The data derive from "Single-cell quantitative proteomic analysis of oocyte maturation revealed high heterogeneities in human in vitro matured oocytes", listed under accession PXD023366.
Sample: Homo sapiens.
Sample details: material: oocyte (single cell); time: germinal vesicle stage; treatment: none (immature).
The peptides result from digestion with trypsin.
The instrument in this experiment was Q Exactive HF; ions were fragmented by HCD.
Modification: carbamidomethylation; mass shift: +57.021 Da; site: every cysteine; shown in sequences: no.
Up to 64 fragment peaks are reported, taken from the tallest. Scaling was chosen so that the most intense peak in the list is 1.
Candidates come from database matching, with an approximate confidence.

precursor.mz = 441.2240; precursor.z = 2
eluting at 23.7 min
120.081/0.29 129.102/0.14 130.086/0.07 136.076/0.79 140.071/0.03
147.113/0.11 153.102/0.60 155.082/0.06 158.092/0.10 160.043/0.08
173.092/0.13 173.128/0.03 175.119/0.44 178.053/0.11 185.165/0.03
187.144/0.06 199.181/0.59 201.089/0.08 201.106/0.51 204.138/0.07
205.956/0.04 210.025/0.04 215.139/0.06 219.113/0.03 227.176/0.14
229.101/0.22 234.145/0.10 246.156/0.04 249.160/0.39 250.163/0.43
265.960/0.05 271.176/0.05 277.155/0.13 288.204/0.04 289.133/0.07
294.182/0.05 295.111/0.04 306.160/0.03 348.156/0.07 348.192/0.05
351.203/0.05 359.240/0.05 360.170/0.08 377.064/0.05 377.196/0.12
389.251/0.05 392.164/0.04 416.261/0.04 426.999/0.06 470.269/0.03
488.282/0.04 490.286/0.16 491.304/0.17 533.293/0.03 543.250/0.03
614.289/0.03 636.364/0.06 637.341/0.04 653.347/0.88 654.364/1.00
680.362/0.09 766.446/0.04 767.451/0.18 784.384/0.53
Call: PMYLAMR (0.99)
Mods: none | Chemical formula: C39H64N10O9S2 | Monoisotopic mass: 880.4299 Da | Share of listed intensity explained: 39% | Bonds covered: 6 of 6 | Protein: E3 ubiquitin-protein ligase synoviolin (SYVN1, Q86TM6) | Location: 247-253 | Order taken from the database: none
Fragment annotation: y1 +R at 175.12; y2 +M at 306.16; y3 +A at 377.20; y4 +L at 490.29; y5 +Y at 653.35; y6 +M at 784.38; b2 +PM at 229.10; b3 +Y at 392.16; y1-NH3 at 158.09; y2-NH3 at 289.13; y3-NH3 at 360.17; a2 at 201.11; internal YLA at 348.19; Y immonium at 136.08